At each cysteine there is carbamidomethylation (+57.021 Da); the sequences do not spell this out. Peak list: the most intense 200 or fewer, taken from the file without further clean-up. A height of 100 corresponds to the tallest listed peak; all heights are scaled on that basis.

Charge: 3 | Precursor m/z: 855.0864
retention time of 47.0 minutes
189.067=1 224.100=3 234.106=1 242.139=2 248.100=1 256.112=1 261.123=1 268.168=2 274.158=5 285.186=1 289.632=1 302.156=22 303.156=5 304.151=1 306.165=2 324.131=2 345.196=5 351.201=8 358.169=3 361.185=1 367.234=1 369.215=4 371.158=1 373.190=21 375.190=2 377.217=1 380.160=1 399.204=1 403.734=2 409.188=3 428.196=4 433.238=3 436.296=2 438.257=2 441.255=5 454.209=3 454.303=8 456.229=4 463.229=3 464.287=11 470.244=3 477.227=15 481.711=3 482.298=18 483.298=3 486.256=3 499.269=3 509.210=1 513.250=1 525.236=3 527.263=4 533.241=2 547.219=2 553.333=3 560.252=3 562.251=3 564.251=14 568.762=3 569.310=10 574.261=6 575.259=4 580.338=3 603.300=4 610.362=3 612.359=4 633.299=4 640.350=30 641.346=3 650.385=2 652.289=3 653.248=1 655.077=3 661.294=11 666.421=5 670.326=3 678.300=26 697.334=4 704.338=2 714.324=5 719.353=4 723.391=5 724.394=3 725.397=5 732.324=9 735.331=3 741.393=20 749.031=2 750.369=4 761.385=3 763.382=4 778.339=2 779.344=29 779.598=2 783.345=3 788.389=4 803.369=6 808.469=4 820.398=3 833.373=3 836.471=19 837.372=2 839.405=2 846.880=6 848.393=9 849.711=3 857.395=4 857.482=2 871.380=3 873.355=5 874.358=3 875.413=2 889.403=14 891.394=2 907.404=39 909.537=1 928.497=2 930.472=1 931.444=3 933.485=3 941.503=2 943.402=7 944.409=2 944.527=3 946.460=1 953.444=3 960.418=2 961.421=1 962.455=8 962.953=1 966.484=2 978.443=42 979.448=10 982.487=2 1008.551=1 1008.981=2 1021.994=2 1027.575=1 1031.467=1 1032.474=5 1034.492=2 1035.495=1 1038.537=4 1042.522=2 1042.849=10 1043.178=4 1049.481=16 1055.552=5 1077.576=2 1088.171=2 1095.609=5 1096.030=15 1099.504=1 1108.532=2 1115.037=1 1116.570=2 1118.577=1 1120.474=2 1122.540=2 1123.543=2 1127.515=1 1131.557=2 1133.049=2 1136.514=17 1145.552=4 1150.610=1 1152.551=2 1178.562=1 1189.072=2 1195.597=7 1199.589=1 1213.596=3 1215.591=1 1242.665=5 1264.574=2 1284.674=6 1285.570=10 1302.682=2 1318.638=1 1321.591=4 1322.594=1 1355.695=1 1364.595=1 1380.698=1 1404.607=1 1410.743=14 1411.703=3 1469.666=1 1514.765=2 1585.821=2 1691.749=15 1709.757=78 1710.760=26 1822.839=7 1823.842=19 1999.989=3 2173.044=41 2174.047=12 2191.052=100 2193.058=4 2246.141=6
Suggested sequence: GMLAPGITLPGSFGQSAAQTNSGNMR 99%
PTMs: none
Elemental formula: C107H175N33O36S2
Theoretical neutral mass: 2562.2319 Da
Matched intensity: 64%
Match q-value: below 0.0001
Neutral mass: 2562.237 Da
Assignments:
b2: 189.067
a3: 274.158
b3: 302.156
b3 iso1: 303.156
y2: 306.165
a4: 345.196
internal QSAA: 358.169
internal PGIT: 369.215
b4: 373.190
y8++: 454.209
b5: 470.244
y4: 477.227
internal PGITL: 482.298
internal PGITL iso1: 483.298
a6: 499.269
y10++: 525.236
b6: 527.263
y5-NH3: 547.219
y11-NH3++: 560.252
y5: 564.251
y11++: 568.762
internal PGSFGQ: 574.261
internal PGSFGQ iso1: 575.259
b7: 640.350
y13-H2O++: 652.289
y13++: 661.294
y6: 678.300
b8-H2O: 723.391
b8-H2O iso1: 724.394
b8: 741.393
y15++: 778.339
y7: 779.344
b9-H2O: 836.471
y17-NH3++: 846.880
y8-H2O: 889.403
y8: 907.404
y19-H2O++: 953.444
y9-H2O: 960.418
y9-H2O iso1: 961.421
y19++: 962.455
y19++ iso1: 962.953
y9: 978.443
y9 iso1: 979.448
b11: 1008.551
y10-H2O: 1031.467
y10: 1049.481
b12-H2O: 1077.576
y22++: 1096.030
y23-H2O++: 1122.540
y23++: 1131.557
y11: 1136.514
b13: 1242.665
y12: 1264.574
y13: 1321.591
y13 iso1: 1322.594
b16: 1514.765
b17: 1585.821
y17-H2O: 1691.749
y17: 1709.757
y17 iso1: 1710.760
y18: 1822.839
b21: 1999.989
y22-H2O: 2173.044
y22-H2O iso1: 2174.047
y22: 2191.052

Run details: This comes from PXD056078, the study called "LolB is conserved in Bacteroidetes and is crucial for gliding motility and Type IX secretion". This one is from Flavobacterium johnsoniae. Protease used: trypsin. Mass spectrometer: timsTOF Pro.